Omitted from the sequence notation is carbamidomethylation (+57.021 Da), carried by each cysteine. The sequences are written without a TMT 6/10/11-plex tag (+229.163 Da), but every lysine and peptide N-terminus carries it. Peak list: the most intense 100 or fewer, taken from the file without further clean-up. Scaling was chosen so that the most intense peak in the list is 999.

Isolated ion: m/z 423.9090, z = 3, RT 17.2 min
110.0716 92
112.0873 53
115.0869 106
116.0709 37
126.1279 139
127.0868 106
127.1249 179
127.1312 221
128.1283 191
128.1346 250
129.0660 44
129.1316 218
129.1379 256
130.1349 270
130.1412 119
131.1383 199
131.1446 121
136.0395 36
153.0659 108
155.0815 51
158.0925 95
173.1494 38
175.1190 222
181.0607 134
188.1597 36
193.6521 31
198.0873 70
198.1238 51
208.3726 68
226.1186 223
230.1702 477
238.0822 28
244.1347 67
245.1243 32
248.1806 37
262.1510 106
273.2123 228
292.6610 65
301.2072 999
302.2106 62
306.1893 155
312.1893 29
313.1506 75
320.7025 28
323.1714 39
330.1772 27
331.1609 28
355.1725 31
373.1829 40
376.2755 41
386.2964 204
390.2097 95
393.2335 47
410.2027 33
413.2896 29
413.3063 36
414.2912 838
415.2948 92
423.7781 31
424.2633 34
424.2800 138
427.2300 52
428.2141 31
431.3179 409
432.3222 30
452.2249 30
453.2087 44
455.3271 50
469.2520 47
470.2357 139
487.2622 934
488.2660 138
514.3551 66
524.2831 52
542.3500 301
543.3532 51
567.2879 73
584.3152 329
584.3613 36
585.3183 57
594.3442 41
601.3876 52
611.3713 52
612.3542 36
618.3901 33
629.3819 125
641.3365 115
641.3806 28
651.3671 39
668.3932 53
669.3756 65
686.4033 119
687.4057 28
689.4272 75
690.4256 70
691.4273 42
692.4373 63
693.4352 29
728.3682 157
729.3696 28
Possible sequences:
1. ALQSGPPQSR (confidence 0.99)
PTMs: only the fixed ones
Formula: C51[13C]4H93N16[15N]O17
Monoisotopic mass: 1268.7040 Da
Explained intensity: 78%
Backbone bonds with an ion: 9 of 9
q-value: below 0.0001
Taxon: Homo sapiens
Residues whose order the peaks leave open: none
Peak identities: b1 (301.2072), y4 (487.2622), b2 (414.2912), tag ion (230.1702), y5 (584.3152), b3 (542.3500), reporter (130.1349), reporter (129.1379), reporter (128.1346), a1 (273.2123), internal PQ (226.1186), y1 (175.1190), reporter (127.1312), reporter (129.1316), a2 (386.2964), reporter (131.1383), reporter (128.1283), reporter (127.1249), y7 (728.3682), y4-NH3 (470.2357), reporter (126.1279), y4 13C (488.2660), b4 (629.3819), reporter (131.1446), b5 (686.4033), reporter (130.1412), y6 (641.3365), internal GP-CO (127.0868), y2 (262.1510), y3 (390.2097), y1-NH3 (158.0925), b2 13C (415.2948), internal PQS (313.1506), y5-NH3 (567.2879), y4^2+ (244.1347), a3 (514.3551), y5^2+ (292.6610), b5-NH3 (669.3756), b1 13C (302.2106), y5 13C (585.3183), b5-H2O (668.3932), immonium R-NH3 (112.0873), b4-H2O (611.3713), a4 (601.3876), b3 13C (543.3532), internal GP (155.0815), internal PQ-CO (198.1238), y4-H2O (469.2520), y3-NH3 (373.1829), internal PPQ (323.1714), b4-NH3 (612.3542), internal PPQS (410.2027), y2-NH3 (245.1243), y7 13C (729.3696), b5 13C (687.4057)

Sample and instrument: The analysed material came from Homo sapiens. The sample: run type: fraction series; material: cells; fraction: 4. The protease here was trypsin. The mass spectrometer used was Q Exactive HF, with HCD as the fragmentation method.